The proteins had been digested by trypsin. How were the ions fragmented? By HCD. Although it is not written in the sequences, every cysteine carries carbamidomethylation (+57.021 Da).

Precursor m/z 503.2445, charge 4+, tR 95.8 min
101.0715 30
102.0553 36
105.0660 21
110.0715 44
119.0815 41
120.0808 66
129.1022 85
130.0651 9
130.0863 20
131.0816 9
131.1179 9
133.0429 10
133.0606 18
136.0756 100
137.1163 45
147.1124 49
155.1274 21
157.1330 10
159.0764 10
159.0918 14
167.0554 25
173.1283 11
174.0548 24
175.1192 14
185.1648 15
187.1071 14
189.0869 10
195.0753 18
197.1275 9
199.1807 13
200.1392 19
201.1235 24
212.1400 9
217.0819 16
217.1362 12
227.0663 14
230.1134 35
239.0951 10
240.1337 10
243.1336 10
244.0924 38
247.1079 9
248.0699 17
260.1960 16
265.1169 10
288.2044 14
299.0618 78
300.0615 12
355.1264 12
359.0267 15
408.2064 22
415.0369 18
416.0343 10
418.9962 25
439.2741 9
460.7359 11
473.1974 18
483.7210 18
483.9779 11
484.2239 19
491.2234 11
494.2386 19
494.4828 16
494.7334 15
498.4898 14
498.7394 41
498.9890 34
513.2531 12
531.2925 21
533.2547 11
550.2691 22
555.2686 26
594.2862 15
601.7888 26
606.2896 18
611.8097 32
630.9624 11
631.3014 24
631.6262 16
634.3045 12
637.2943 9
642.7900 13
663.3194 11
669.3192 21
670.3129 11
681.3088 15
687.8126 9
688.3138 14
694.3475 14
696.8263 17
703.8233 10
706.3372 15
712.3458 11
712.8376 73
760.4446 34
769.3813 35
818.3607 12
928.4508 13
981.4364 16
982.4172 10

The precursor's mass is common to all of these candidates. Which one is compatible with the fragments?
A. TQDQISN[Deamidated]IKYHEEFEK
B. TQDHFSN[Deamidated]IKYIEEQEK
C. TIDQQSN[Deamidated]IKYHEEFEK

Answer: A

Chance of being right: 99%
Assigned peaks: y1 at 147.1124; y5 at 681.3088; y6 at 818.3607; y7 at 981.4364; y7^2 at 491.2234; y8^2 at 555.2686; y9^2 at 611.8097; y9^3 at 408.2064; y10^2 at 669.3192; y11^2 at 712.8376; y12^2 at 769.3813; y12^3 at 513.2531; y14^3 at 594.2862; b2 at 230.1134; b4 at 473.1974; y1-18 at 129.1022; y1-17 at 130.0863; y11-18^2 at 703.8233; parent-18^4 at 498.7394; parent-17^4 at 498.9890; Imm-Q at 101.0715; Imm-E at 102.0553; Imm-H at 110.0715; Imm-F at 120.0808; Imm-Y at 136.0756